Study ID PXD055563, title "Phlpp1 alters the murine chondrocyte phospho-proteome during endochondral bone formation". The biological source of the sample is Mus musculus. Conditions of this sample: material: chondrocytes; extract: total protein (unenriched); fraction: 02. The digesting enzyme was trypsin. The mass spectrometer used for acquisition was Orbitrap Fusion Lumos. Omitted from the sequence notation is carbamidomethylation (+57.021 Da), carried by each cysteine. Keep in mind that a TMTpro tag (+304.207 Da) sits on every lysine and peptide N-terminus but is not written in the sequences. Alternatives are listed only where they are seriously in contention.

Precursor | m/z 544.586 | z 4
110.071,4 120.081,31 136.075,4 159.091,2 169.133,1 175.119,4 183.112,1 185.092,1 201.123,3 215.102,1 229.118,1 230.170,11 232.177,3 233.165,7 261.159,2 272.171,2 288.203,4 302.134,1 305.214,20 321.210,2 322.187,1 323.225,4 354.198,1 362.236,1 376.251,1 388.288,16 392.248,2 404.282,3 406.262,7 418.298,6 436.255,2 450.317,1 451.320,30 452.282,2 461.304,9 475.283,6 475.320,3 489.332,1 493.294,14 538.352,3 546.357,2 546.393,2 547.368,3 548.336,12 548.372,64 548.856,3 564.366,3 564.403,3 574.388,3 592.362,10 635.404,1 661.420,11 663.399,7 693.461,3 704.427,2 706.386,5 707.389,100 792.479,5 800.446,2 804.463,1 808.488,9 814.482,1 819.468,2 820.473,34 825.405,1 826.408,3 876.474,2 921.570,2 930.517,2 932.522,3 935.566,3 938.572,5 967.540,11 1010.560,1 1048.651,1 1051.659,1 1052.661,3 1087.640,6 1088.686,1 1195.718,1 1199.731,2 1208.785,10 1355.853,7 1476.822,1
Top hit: TSVDIFIKDPK [confident]
Chemical formula: C82[13C]21H170N16[15N]6O27; Calculated mass: 2174.3132 Da; Bonds covered: 9 of 10; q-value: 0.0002; Order not shown by the fragments: I7-K8
Annotation: 707.389 b4 | 548.372 y2 | 820.473 b5 | 120.081 immonium F | 451.320 y1 | 305.214 intact tag | 493.294 b2 | 548.336 internal-KD | 967.540 b6 | 661.420 internal-IKD | 1208.785 y5 | 592.362 b3 | 808.488 internal-FIKD | 406.262 b1 | 1355.853 y6 | 663.399 y3 | 233.165 internal-IF-CO | 475.283 b2-H2O | 792.479 y8++ | 201.123 internal-DI-CO | 564.366 a3 | 693.461 internal-FIK | 546.393 internal-IK | 261.159 internal-IF | 215.102 internal-VD | 229.118 internal-DI | 302.134 internal-SVD | 814.482 b9++